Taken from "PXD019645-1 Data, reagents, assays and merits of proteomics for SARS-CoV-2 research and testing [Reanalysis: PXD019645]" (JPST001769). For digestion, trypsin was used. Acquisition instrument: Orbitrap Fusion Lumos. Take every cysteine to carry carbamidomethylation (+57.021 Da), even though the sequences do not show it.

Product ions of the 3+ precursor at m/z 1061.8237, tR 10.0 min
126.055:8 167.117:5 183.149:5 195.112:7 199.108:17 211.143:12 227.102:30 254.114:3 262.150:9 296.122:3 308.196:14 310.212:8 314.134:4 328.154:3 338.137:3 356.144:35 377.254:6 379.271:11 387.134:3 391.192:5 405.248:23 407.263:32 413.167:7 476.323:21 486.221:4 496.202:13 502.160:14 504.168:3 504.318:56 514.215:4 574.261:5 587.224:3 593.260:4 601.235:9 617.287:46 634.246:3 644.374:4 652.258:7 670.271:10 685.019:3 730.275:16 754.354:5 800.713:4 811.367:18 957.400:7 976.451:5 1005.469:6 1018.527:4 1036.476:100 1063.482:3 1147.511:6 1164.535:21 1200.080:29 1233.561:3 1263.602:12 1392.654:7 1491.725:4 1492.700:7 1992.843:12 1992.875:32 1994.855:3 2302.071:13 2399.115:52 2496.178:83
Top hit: SSPEEGTPPPLVPECDVEVQPQGHPEESR
Conf.: near certain
Alternatives: -
Formula: C134H207N37O51S; Error: +1.0 ppm; Matched intensity: 83%; Backbone bonds with an ion: 15 of 28; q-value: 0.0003; Neutral mass: 3182.449 Da; Stretches of unproven order: S1-G6, P10-V12, P13-D16, P21-Q22, P25-E26, S28-R29
Fragment matches:
y9: 1036.476
y22: 2496.178
int. PPPLV: 504.318
y21: 2399.115
y5: 617.287
int. PEE: 356.144
int. PPLV: 407.263
y17: 1992.875
int. PE: 227.102
y21^2: 1200.080
int. PPPL: 405.248
y10: 1164.535
y7: 811.367
int. TP: 199.108
int. PECDVE: 730.275
int. PECD: 502.160
int. PPL: 308.196
y20: 2302.071
y11: 1263.602
int. PL: 211.143
b7-H2O: 670.271
y2: 262.150
int. PLV: 310.212
int. PEEG: 413.167
y12: 1392.654
int. PP: 195.112
y10-NH3: 1147.511
y10-NH3^2: 574.261
int. PP-CO: 167.117
y6: 754.354
int. PL-CO: 183.149
y3: 391.192
y13: 1491.725
int. SPE: 314.134
int. PEEGT: 514.215
int. PEC: 387.134
b3-H2O: 254.114
b6: 587.224
int. PEE-H2O: 338.137
int. SPE-H2O: 296.122